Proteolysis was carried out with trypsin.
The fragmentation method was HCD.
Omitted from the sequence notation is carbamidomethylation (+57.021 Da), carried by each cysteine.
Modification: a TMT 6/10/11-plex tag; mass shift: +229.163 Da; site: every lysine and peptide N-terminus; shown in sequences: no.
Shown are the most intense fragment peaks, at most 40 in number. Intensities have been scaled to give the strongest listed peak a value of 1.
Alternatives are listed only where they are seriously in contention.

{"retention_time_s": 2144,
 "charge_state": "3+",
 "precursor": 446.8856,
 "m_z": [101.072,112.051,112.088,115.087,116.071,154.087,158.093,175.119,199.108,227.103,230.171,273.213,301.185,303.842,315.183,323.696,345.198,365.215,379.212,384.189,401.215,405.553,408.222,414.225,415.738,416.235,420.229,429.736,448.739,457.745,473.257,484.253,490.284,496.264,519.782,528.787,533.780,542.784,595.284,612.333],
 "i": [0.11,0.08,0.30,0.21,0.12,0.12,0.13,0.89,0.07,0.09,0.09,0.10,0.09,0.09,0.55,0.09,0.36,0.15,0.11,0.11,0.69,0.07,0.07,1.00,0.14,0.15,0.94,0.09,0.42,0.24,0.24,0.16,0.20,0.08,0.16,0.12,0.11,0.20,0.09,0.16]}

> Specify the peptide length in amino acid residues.
Number of residues: 9.

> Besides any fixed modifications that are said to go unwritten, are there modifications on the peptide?
Yes, as follows: phosphorylation on T6.

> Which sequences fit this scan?
1. DAGRQT[+79.9663]PER [near certain, 99%]

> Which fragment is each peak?
precursor-98^3+ = 414.225; y1 = 175.119; y3 = 401.215; b4^2+ = 315.183; y8-98^2+ = 448.739; b1 = 345.198; imm R-17 = 112.088; b3 = 473.257; b4-17 = 612.333; y4-98 = 484.253; b2 = 416.235; y1-17 = 158.093; b5^2+ = 379.212; b8-98^2+ = 533.780; y3-17 = 384.189; imm Q = 101.072; cleaved tag = 230.171; internal PE = 227.103; internal PE-28 = 199.108